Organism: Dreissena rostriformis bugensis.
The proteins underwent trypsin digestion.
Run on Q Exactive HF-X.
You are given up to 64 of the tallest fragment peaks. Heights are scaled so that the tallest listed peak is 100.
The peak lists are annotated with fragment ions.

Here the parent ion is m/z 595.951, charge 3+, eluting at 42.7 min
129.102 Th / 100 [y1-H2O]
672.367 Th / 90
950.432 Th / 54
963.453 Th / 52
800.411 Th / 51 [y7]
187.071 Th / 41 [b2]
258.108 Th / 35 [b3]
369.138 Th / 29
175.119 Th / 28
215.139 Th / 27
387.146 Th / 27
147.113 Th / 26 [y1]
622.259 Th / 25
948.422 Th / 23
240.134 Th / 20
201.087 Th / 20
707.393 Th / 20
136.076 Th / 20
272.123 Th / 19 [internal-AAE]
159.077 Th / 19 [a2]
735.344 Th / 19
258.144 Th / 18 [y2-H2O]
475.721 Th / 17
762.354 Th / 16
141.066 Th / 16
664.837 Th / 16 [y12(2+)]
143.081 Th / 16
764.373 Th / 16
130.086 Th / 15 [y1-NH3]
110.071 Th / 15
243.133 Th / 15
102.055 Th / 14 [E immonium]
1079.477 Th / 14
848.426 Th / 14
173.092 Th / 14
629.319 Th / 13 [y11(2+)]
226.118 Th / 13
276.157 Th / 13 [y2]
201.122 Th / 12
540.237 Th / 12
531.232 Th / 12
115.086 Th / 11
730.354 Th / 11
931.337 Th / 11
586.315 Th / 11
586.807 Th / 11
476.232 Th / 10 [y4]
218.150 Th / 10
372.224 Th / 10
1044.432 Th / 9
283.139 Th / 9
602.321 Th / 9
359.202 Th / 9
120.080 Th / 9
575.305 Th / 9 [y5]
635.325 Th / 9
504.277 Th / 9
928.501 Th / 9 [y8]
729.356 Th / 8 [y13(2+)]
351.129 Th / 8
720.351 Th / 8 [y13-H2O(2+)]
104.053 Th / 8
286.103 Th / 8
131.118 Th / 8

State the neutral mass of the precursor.
1784.831 Da = 3 × (m/z − 1.00728).

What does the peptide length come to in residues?
The peptide has 17 residues.

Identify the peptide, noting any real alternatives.
- ADAAEAAEEKPQVAEEK	secure

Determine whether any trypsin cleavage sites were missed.
It has none.

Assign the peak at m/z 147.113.
The m/z 147.113 peak is y1, meaning the last residue (K), charge 1+.

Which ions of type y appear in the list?
y1, y2, y4, y5, y7, y8, y11, y12 and y13.